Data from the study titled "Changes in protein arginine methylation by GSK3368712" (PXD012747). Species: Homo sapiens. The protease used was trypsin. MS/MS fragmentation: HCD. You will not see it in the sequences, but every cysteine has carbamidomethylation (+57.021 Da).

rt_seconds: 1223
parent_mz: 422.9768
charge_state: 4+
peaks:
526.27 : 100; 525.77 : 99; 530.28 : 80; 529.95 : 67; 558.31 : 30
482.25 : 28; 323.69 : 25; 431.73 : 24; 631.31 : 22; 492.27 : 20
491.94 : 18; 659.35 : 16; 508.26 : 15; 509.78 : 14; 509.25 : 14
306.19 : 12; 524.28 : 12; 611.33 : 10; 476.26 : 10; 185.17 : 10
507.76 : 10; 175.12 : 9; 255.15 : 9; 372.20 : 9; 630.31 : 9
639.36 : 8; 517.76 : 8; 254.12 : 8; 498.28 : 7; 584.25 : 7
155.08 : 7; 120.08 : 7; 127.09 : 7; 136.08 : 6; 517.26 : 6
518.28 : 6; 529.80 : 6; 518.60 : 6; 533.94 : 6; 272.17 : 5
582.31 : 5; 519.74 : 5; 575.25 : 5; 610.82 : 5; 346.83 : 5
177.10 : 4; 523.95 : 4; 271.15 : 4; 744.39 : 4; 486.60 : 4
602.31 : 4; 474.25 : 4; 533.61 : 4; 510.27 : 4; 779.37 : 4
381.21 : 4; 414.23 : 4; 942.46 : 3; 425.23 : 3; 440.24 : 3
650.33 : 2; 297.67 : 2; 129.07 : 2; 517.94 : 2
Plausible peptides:
* TNRPGISTTDR[Methyl]GFPR: 99%
Elemental formula: C71H117N25O23
Calculated monoisotopic mass: 1687.8754 Da
Precursor error: +1.6 ppm
Matched intensity: 71%
Bonds covered: 13 of 14
Neutral mass: 1687.878 Da
Fragment ions:
175.12,y1
272.17,y2
476.26,y4
323.69,y5++
381.21,y6++
431.73,y7++
482.25,y8++
525.77,y9++
582.31,y10++
610.82,y11++
659.35,y12++
491.94,y13+++
529.95,y14+++
372.20,b3
526.27,b5
639.36,b6
255.15,y2-NH3
517.26,y9-NH3++
602.31,y11-NH3++
508.26,b5-H2O
509.25,b5-NH3
498.28,a5
127.09,int PG-CO
155.08,int PG
271.15,int NR
425.23,int NRPG
120.08,immonium F
492.27,y13+++ isotope
530.28,y14+++ isotope